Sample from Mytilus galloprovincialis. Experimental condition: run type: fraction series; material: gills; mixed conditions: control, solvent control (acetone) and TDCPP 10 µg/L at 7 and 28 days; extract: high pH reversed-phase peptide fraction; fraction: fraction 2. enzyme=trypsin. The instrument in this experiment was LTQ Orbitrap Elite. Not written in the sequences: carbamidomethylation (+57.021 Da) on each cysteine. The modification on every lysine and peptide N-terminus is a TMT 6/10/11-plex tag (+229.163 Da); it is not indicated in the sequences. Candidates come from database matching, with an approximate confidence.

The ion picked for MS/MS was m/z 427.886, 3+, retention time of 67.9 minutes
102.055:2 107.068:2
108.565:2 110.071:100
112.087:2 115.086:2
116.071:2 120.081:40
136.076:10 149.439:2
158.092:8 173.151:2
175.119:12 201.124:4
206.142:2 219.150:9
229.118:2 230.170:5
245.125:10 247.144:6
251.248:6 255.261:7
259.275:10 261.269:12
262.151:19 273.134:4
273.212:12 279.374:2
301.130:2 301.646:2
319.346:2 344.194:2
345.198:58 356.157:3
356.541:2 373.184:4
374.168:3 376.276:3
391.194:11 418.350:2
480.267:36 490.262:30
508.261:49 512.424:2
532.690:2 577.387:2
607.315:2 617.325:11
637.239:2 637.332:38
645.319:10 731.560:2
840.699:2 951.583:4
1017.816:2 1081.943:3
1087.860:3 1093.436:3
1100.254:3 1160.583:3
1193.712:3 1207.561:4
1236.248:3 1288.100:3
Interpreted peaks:
175.12  y1
262.15  y2
391.19  y3
490.26  y4
637.33  y5
345.20  b1
508.26  b2
645.32  b3
158.09  y1-NH3
245.13  y2-NH3
373.18  y3-H2O
374.17  y3-NH3
480.27  a2
617.33  a3
201.12  int. VE-CO
219.15  int. FV-CO
229.12  int. VE
247.14  int. FV
273.13  int. YH-CO
301.13  int. YH
102.06  imm(E)
110.07  imm(H)
112.09  imm(R-NH3)
120.08  imm(F)
136.08  imm(Y)
230.17  intact tag
Peptide candidates: {"DYHFVESR": 0.99}
Molecular formula: C55[13C]4H85N14[15N]O17
Intensity explained: 80%
Source protein: Disks large protein 1 (MGAL_10B041582, A0A8B6ENN7)
Organism: Mytilus galloprovincialis
Observed mass: 1280.636 Da